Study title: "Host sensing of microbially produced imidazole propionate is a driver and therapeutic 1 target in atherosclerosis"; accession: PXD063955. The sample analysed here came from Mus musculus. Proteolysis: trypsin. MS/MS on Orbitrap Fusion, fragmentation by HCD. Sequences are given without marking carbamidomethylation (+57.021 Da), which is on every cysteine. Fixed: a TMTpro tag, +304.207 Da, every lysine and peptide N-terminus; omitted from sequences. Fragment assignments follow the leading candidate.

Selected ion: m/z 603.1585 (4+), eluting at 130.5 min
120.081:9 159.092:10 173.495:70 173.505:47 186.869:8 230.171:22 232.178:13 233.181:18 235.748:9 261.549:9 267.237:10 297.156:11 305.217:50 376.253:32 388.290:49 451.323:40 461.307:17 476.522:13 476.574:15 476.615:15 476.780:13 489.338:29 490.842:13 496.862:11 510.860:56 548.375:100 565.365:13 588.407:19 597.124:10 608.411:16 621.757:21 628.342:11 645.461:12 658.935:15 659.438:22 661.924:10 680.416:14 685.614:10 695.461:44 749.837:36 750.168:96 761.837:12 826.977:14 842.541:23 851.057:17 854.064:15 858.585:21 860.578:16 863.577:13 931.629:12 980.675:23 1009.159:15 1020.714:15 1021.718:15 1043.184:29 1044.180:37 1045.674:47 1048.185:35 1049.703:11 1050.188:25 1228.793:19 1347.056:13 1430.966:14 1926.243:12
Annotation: 297.156 [int PQA], 305.217 [tag ion], 376.253 [b1], 451.323 [y1], 489.338 [b2], 490.842 [y3++], 510.860 [b4++], 548.375 [y2], 588.407 [b3], 645.461 [int LVK], 658.935 [b7++], 659.438 [b7++ iso1], 695.461 [y7++], 842.541 [int PQAIK], 931.629 [b9++], 980.675 [y3], 1020.714 [b4], 1021.718 [b4 iso1], 1228.793 [b6-NH3]
Top hit: ALVKPQAIKPK (0.99)
Cleavages seen: 8 of 10; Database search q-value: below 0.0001; Precursor neutral mass: 2408.605 Da; Order taken from the database: P5-A7